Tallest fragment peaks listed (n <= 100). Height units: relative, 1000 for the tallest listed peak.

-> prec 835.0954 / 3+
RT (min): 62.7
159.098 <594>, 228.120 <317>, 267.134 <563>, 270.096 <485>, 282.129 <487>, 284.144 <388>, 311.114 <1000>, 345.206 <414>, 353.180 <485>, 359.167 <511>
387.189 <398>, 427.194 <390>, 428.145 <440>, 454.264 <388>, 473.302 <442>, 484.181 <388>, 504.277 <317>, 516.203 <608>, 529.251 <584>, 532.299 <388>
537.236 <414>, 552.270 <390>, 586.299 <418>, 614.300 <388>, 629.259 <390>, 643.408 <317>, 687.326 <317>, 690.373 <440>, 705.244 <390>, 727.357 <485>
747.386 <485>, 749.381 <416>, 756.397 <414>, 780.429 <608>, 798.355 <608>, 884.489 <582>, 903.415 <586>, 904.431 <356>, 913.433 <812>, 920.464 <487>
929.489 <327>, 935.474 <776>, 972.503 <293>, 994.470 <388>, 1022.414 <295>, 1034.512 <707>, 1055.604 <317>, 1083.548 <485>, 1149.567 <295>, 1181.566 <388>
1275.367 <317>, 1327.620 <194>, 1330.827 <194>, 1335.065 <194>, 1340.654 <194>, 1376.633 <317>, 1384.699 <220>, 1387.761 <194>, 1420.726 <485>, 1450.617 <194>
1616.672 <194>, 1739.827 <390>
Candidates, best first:
1. AVWPGDMGVAVPAAFVSTGDLESVK, 60%
Neutral mass: 2502.264 Da
Explained peaks:
y6: 690.373
y7: 747.386
y9: 935.474
y14: 1420.726
b9: 913.433
b11: 1083.548

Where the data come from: The protein sample was treated with trypsin for digestion. Recorded on TripleTOF 5600.